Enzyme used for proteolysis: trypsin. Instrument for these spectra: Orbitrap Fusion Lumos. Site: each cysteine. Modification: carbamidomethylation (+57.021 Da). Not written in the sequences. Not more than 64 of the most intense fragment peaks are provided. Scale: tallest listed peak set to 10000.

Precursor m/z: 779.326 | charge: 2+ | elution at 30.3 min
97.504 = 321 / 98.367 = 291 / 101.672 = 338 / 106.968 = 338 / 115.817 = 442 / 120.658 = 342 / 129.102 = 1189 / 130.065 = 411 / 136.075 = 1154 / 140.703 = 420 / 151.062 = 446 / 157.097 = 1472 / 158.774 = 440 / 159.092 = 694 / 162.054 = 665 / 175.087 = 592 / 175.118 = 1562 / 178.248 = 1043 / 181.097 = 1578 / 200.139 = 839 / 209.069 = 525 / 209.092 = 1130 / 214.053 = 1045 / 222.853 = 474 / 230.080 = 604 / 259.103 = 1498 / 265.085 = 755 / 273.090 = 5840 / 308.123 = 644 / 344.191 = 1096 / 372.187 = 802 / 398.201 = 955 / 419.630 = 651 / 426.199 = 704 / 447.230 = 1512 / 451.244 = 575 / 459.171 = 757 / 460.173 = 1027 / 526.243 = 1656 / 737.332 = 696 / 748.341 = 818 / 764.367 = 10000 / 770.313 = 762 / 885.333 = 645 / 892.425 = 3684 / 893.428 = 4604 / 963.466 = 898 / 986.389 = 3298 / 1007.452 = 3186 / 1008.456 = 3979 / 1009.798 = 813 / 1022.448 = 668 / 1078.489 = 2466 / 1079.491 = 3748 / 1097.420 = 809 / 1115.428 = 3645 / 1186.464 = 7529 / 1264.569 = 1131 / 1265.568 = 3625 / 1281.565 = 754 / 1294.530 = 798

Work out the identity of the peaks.
y1 +R = 175.118, y4 +GYM = 526.243, y6 +ED = 770.313, y7 +D = 885.333, y8 +T = 986.389, y9 +E = 1115.428, y10 +A = 1186.464, b3 +GSN = 259.103, b4 +I = 372.187, y9-H2O = 1097.420, b5-NH3 = 426.199, a4 = 344.191, imm(Y) = 136.075

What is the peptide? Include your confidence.
GSNIAETDEDGYMR
How sure: secure, 99%

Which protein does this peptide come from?
Kinase (CTM50_11240, A0A2D3NFS9), residues 809 to 822; number of other genes with the same peptide: 11.

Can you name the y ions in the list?
y1, y4, y6, y7, y8, y9 and y10.

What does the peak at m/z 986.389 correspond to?
The peak at m/z 986.389 belongs to y8, i.e. the last 8 residues (TDEDGYMR), charge 1+.

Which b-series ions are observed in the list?
b3 and b4.